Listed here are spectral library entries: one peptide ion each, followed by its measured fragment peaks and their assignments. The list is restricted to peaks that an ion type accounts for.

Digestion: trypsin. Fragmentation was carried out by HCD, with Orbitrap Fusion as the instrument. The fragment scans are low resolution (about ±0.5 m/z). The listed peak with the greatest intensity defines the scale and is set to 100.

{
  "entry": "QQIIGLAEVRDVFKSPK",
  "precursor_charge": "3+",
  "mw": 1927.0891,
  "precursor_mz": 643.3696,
  "ms2": {"120.18": [12, "immonium F"], "129.13": [28, "y1-H2O or b2^2"], "147.14": [11, "y1"], "226.17": [10, "y2-H2O"], "239.15": [12, "b2-H2O"], "240.13": [20, "b2-NH3"], "244.10": [35, "y2"], "257.11": [9, "b2"], "331.21": [14, "y3"], "352.18": [7, "b3-H2O"], "353.18": [25, "b3-NH3 or y6^2"], "529.49": [17, "y9-H2O^2"], "538.39": [9, "y9^2"], "637.53": [100, "p-H2O^3"], "695.01": [9, "y12^2"], "723.57": [95, "y13^2"], "780.08": [55, "y14^2"], "790.60": [14, "b14-H2O^2"], "802.50": [12, "y7-H2O"], "836.60": [43, "y15^2"]}
}
Chance of being right: 0.99

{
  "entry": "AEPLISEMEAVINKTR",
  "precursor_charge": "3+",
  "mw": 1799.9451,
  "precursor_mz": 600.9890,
  "ms2": {"173.08": [100, "a2"], "201.06": [81, "b2"], "534.41": [80, "y14^3"], "595.25": [48, "p-H2O^3"], "631.37": [72, "y5"], "639.33": [56, "y11^2"], "695.82": [99, "y12^2"], "730.41": [32, "y6"], "752.50": [39, "y13^2"], "805.37": [37, "b15-NH3^2 or b15-H2O^2"], "930.63": [31, "y8"]}
}
Chance of being right: 0.99

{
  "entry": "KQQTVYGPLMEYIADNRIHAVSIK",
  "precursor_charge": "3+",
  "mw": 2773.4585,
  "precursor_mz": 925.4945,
  "ms2": {"129.08": [51, "y1-H2O or b2^2"], "136.04": [18, "immonium Y"], "147.11": [14, "y1"], "239.18": [23, "b2-H2O"], "240.08": [29, "b2-NH3"], "257.11": [17, "b2"], "347.18": [30, "y3"], "385.21": [16, "b3"], "446.25": [15, "y4"], "517.34": [16, "y5"], "519.38": [20, "y9^2"], "585.26": [20, "b5"], "750.39": [13, "y13^2 or y7-NH3"], "839.39": [16, "b22^3"], "876.80": [20, "b23^3 or y23-H2O^3"], "985.66": [27, "y17^2"], "1014.09": [58, "y18^2"], "1037.49": [15, "y9"], "1095.79": [100, "y19^2"], "1145.23": [26, "y20^2"], "1195.81": [36, "y21^2"], "1223.66": [16, "y11"], "1259.78": [41, "y22^2"], "1323.79": [14, "y23^2"]}
}
Chance of being right: 0.99